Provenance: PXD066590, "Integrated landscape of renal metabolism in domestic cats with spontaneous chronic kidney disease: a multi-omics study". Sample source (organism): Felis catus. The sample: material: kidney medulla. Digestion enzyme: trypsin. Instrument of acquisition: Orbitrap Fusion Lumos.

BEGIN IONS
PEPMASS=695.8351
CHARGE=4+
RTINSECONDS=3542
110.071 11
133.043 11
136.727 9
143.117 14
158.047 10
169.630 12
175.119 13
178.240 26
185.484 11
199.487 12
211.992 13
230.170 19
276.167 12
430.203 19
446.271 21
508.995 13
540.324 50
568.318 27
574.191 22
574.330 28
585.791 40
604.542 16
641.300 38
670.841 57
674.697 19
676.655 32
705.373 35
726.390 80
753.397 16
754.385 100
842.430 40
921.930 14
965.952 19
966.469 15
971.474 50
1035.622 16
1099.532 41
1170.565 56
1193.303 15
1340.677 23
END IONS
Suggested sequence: ADSRPGGLPSGGC[Carbamidomethyl]DLGIAQEHMQAVTR - 99%
Modified residues: carbamidomethylation on C13 | Elemental formula: C113H186N38O40S2 | Theoretical neutral mass: 2779.3130 Da | Precursor mass error: -0.6 ppm | Share of listed intensity explained: 66% | Species: Felis catus | Stretches of unproven order: A1-R4, P5-G7, P9-S10, G11-L15, G16-I17, A24-V25
Fragment annotation: 175.12 [y1], 276.17 [y2], 446.27 [y4], 574.33 [y5], 705.37 [y6], 842.43 [y7], 971.47 [y8], 1099.53 [y9], 1170.57 [y10], 585.79 [y10^2], 1340.68 [y12], 670.84 [y12^2], 921.93 [y17^2], 430.20 [b4], 641.30 [b7], 754.39 [b8], 726.39 [a8], 574.19 [internal PSGGC[Carbamidomethyl]D], 110.07 [H immonium], 133.04 [C(cam) immonium]